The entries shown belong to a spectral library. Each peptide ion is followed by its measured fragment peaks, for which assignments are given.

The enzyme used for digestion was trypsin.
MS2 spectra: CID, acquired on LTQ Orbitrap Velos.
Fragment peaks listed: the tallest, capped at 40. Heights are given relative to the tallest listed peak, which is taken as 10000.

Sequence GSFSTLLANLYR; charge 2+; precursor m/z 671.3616
peak 322.187 I=1554; peak 338.182 I=9507 y2
peak 451.267 I=2245 y3; peak 554.351 I=1063
peak 557.274 I=1534; peak 565.310 I=9038 y4
peak 575.282 I=2324 b6-H2O; peak 593.293 I=2842 b6
peak 607.658 I=2396; peak 607.992 I=2041
peak 608.326 I=1816; peak 636.346 I=10000 y5
peak 644.838 I=1570; peak 651.309 I=1307
peak 652.341 I=976; peak 653.350 I=6714
peak 653.849 I=6895; peak 657.000 I=970
peak 658.007 I=1161; peak 659.861 I=1359
peak 688.367 I=2336 b7-H2O; peak 706.378 I=4111 b7
peak 749.430 I=7476 y6; peak 759.404 I=1787 b8-H2O
peak 767.031 I=1236; peak 777.414 I=4961 b8
peak 799.065 I=1103; peak 799.386 I=1115
peak 804.728 I=5742; peak 805.064 I=1486
peak 828.897 I=1238; peak 840.430 I=971
peak 862.518 I=2155 y7; peak 882.413 I=1846
peak 891.455 I=1122 b9; peak 894.457 I=3765
peak 987.519 I=1735 b10-NH3; peak 1004.542 I=6812 b10
peak 1015.517 I=1323; peak 1167.609 I=1742 b11
Confidence: 99%